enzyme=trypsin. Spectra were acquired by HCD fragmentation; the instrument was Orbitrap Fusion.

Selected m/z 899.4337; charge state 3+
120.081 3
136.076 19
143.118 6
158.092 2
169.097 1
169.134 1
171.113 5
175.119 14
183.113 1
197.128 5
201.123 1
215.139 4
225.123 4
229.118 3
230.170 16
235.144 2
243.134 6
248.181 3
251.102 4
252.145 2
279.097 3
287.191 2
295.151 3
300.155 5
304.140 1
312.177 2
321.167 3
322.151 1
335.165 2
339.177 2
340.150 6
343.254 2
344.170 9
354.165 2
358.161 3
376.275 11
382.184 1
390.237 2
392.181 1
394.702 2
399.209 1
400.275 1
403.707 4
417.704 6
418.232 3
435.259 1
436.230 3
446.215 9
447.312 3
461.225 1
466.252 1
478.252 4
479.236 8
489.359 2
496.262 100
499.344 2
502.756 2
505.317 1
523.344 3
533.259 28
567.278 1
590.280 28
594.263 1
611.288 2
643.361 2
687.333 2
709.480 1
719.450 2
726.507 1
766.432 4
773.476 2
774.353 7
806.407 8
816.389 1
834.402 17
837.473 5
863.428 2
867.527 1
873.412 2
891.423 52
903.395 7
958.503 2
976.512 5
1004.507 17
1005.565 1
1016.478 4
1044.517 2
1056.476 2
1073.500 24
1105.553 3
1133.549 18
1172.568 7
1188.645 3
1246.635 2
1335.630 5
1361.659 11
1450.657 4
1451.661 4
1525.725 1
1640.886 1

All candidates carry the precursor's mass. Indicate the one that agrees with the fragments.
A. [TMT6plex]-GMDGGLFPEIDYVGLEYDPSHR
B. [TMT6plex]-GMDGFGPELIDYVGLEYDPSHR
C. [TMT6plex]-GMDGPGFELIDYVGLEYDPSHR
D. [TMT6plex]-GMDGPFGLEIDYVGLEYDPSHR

It is D, [TMT6plex]-GMDGPFGLEIDYVGLEYDPSHR. Matches among the b and y ions: 20 for A, 20 for B, 21 for C and 23 for D.

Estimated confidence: very high
Peak assignments: 120.081 is imm F; 136.076 is imm Y; 143.118 is internal GL-CO; 158.092 is y1-NH3+; 171.113 is internal GL; 175.119 is y1+; 201.123 is internal ID-CO; 215.139 is internal LE-CO; 225.123 is internal LE-H2O; 229.118 is internal ID; 230.170 is tag ion; 243.134 is internal LE; 251.102 is internal DY-CO; 279.097 is internal DY; 287.191 is b1+; 295.151 is y2-NH3+; 300.155 is internal GLE; 304.140 is internal PSH-H2O; 312.177 is y2+; 322.151 is internal PSH; 340.150 is internal EID-H2O; 358.161 is internal EID; 382.184 is y3-NH3+; 390.237 is a2+; 392.181 is internal IDY; 399.209 is y3+; 418.232 is b2+; 478.252 is y4-H2O+; 479.236 is y4-NH3+; 496.262 is y4+; 533.259 is b3+; 590.280 is b4+; 594.263 is y5-NH3+; 611.288 is y5+; 687.333 is b5+; 774.353 is y6+; 806.407 is a6+; 816.389 is b6-H2O+; 834.402 is b6+; 863.428 is a7+; 873.412 is b7-H2O+; 891.423 is b7+; 903.395 is y7+; 976.512 is a8+; 1004.507 is b8+; 1016.478 is y8+; 1056.476 is y9-NH3+; 1073.500 is y9+; 1105.553 is a9+; 1133.549 is b9+; 1172.568 is y10+; 1246.635 is b10+; 1335.630 is y11+; 1361.659 is b11+; 1450.657 is y12+; 1451.661 is y12+ 13C